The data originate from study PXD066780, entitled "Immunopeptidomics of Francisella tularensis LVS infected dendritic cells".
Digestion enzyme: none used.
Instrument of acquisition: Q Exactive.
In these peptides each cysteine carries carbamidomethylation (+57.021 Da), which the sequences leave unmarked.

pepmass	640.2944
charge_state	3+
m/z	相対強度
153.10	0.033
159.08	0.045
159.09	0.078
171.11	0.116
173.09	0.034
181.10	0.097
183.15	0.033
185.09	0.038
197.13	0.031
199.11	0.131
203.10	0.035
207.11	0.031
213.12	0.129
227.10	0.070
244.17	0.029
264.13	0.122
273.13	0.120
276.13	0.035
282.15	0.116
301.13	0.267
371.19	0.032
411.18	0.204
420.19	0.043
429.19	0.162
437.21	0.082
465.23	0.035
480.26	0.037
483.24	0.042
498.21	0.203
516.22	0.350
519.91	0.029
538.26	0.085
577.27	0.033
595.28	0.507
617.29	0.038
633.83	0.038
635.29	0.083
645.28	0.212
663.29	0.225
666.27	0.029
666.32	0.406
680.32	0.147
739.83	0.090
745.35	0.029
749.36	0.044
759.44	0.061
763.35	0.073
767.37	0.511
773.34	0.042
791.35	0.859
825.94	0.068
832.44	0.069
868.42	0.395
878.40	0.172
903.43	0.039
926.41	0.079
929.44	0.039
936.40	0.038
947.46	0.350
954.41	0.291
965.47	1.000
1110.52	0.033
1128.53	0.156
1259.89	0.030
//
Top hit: HYQSFQYPTTAGTFRD
Confidence: 99%
Competing matches: nothing close
Mods: none
Molecular formula: C87H119N23O27
Monoisotopic mass: 1917.8646 Da
Share of listed intensity explained: 81%
Bonds covered: 12 of 15
Species: Mus musculus
Precursor neutral mass: 1917.861 Da
Residues the ladder does not order: H1-Y2, F14-D16
Fragment ions:
- 159.08: internal GT
- 171.11: internal PT-CO
- 173.09: internal TA
- 181.10: internal PT-H2O
- 185.09: internal TT-H2O
- 199.11: internal PT
- 203.10: internal TT
- 273.13: a2
- 276.13: internal FQ
- 301.13: b2
- 371.19: internal PTTA
- 411.18: b3-H2O
- 420.19: y3-NH3
- 429.19: b3
- 437.21: y3
- 483.24: y9²⁺
- 498.21: b4-H2O
- 516.22: b4
- 538.26: y4
- 577.27: y5-H2O
- 595.28: y5
- 635.29: a5
- 645.28: b5-H2O
- 663.29: b5
- 666.32: y6
- 749.36: y7-H2O
- 763.35: a6
- 767.37: y7
- 773.34: b6-H2O
- 791.35: b6
- 868.42: y8
- 936.40: b7-H2O
- 947.46: y9-H2O
- 954.41: b7
- 965.47: y9
- 1110.52: y10-H2O
- 1128.53: y10